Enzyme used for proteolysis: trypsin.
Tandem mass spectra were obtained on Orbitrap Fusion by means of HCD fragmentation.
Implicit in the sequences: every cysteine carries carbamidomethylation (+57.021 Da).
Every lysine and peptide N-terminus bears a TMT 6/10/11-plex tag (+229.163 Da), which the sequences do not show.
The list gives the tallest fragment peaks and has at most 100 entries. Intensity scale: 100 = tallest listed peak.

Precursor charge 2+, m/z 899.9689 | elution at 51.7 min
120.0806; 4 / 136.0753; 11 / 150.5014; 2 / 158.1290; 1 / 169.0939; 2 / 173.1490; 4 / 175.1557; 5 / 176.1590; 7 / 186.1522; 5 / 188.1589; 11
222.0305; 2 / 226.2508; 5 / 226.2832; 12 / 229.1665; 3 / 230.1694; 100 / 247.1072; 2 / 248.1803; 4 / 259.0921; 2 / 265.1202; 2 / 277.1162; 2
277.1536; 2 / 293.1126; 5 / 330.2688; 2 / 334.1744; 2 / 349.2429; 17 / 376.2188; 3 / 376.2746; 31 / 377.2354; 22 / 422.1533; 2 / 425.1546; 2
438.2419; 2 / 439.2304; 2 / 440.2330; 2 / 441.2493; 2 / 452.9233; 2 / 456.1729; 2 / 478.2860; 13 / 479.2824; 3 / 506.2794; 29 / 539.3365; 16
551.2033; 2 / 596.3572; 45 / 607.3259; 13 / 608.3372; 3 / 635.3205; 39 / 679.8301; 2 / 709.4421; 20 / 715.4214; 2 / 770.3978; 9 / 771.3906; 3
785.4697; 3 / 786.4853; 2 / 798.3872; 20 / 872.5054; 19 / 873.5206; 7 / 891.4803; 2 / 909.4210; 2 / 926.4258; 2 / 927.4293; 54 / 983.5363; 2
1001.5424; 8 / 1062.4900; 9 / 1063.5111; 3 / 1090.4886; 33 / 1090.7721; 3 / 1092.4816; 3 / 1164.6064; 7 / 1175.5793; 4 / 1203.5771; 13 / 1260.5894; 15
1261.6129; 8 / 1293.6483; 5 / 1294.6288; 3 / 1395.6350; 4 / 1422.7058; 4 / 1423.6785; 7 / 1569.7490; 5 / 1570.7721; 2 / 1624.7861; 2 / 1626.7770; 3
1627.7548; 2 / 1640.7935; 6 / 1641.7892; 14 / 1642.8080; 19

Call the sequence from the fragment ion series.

The 2+ precursor at m/z 899.9689 corresponds to a neutral mass of 1797.923 Da.

y ladder (C-terminus first), start = water + proton (19.018):
y1 376.2746: +357.2568 = K(+229.16)
y2 539.3365: +163.0619 = Y
y3 596.3572: +57.0207 = G
y4 709.4421: +113.0849 = L/I
y5 872.5054: +163.0633 = Y
y6 1001.5424: +129.0370 = E
y7 1164.6064: +163.0640 = Y
y8 1293.6483: +129.0419 = E
y9 1422.7058: +129.0575 = E
The gap from the last y ion to the whole peptide (MH+) is 376.22, which corresponds to F with the terminal +229.16

b series (read from the N-terminus; start 1.007, a proton):
b1 377.2354: +376.2281 = F with the terminal +229.16
b2 506.2794: +129.0440 = E
b3 635.3205: +129.0411 = E
b4 798.3872: +163.0667 = Y
b5 927.4293: +129.0421 = E
b6 1090.4886: +163.0593 = Y
b7 1203.5771: +113.0885 = L/I
b8 1260.5894: +57.0123 = G
Last b ion to MH+ minus water: 520.33 = possibly K(+229.16) + Y (order not shown)

Matched to FEEYEYLGYK, 1797.923 Da calc. These steps cannot tell L from I.

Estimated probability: 0.99
Ion assignments:
m/z 120.0806: imm. F
m/z 136.0753: imm. Y
m/z 230.1694: cleaved tag
m/z 259.0921: int. EE
m/z 277.1536: int. YL
m/z 293.1126: int. EY
m/z 334.1744: int. YLG
m/z 349.2429: a1
m/z 376.2746: y1
m/z 377.2354: b1
m/z 422.1533: int. EEY
m/z 456.1729: int. YEY
m/z 478.2860: a2
m/z 506.2794: b2
m/z 539.3365: y2
m/z 596.3572: y3
m/z 607.3259: a3
m/z 635.3205: b3
m/z 709.4421: y4
m/z 798.3872: b4
m/z 872.5054: y5
m/z 909.4210: b5-H2O
m/z 927.4293: b5
m/z 983.5363: y6-H2O
m/z 1001.5424: y6
m/z 1062.4900: a6
m/z 1090.4886: b6
m/z 1164.6064: y7
m/z 1175.5793: a7
m/z 1203.5771: b7
m/z 1260.5894: b8
m/z 1293.6483: y8
m/z 1422.7058: y9
m/z 1423.6785: b9